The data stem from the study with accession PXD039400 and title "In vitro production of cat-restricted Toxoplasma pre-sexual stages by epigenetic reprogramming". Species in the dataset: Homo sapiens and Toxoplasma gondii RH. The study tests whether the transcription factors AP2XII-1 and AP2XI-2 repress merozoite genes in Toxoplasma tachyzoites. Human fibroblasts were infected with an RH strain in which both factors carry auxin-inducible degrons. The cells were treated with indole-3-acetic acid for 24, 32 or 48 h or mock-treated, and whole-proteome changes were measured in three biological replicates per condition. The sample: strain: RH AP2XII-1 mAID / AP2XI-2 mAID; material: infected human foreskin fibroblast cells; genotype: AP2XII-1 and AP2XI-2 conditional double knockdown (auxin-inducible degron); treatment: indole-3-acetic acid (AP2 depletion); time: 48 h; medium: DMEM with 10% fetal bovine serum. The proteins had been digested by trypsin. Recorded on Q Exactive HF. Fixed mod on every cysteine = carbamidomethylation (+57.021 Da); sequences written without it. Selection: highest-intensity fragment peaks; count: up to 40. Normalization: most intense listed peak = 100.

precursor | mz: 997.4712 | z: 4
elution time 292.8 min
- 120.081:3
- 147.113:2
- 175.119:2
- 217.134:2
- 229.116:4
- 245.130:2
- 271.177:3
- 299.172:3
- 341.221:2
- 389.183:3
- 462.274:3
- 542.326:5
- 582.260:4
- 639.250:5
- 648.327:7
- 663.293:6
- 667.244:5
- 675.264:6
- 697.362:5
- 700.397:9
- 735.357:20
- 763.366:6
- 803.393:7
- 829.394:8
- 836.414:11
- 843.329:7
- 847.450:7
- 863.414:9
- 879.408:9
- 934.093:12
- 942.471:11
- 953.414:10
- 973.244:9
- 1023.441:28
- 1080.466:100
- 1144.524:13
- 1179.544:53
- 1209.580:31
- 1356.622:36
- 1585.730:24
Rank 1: TGDDGQTWSLTLTEEDLPLKDTPFFVGCQSEDSVAK (90%)
Modifications: only the fixed ones
Mass error: +3.6 ppm
Bond coverage: 10 of 35
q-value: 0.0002
Protein match: SRS19C (BN1205_042280, B9QQ21)
Protein positions: 171-206
Measured neutral mass: 3985.856 Da
Residues whose order the peaks leave open: T1-T7, W8-T11, T13-F25, E31-A35
Peak annotations: 120.081 is imm(F), 147.113 is y1+, 217.134 is int PF-CO, 245.130 is int PF, 648.327 is y6+, 675.264 is b7+, 735.357 is y7+, 843.329 is b8-H2O+, 863.414 is y8+, 942.471 is y25+++, 1023.441 is y9+, 1080.466 is y10+, 1179.544 is y11+, 1356.622 is y24++